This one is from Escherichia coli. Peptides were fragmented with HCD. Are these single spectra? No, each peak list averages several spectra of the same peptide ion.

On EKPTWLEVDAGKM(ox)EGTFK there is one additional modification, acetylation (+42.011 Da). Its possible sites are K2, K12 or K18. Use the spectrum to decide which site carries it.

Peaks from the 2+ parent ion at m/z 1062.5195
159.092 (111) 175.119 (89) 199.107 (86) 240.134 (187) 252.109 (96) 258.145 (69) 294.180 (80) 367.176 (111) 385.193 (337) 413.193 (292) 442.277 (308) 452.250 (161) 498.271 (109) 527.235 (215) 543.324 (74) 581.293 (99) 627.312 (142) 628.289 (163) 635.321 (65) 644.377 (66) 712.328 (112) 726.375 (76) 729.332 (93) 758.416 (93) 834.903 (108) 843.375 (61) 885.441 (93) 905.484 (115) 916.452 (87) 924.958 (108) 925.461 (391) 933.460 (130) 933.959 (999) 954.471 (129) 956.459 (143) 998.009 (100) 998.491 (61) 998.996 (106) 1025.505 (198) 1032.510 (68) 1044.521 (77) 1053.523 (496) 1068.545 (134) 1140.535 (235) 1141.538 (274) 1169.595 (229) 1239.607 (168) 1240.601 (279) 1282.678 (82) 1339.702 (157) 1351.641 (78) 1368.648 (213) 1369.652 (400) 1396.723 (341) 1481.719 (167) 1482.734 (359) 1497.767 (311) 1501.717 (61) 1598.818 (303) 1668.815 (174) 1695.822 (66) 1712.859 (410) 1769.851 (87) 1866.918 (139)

Answer: K12 (EKPTWLEVDAGK(ac)M(ox)EGTFK). A fit to y4 at 452.250, y5 at 581.293 and b12 at 1396.723 is obtained with K12 and not with K18. K12 fits y16++ at 933.959, y12 at 1369.652 and y13 at 1482.734; the alternative, K2, fails to.

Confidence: 99%
Peaks accounted for: 159.092 [immonium W] | 199.107 [PT internal] | 240.134 [b2-H2O] | 258.145 [b2] | 294.180 [y2] | 367.176 [PTW-H2O internal] | 385.193 [PTW internal] | 452.250 [y4] | 498.271 [PTWL internal] | 581.293 [y5] | 627.312 [PTWLE internal] | 834.903 [y14++] | 885.441 [y15++] | 924.958 [y16-H2O++] | 925.461 [y16-NH3++] | 933.959 [y16++] | 998.009 [y17++] | 1053.523 [p-H2O++] | 1141.538 [y10] | 1169.595 [b10] | 1240.601 [y11] | 1351.641 [y12-H2O] | 1369.652 [y12] | 1396.723 [b12] | 1482.734 [y13] | 1668.815 [y14] | 1769.851 [y15] | 1866.918 [y16]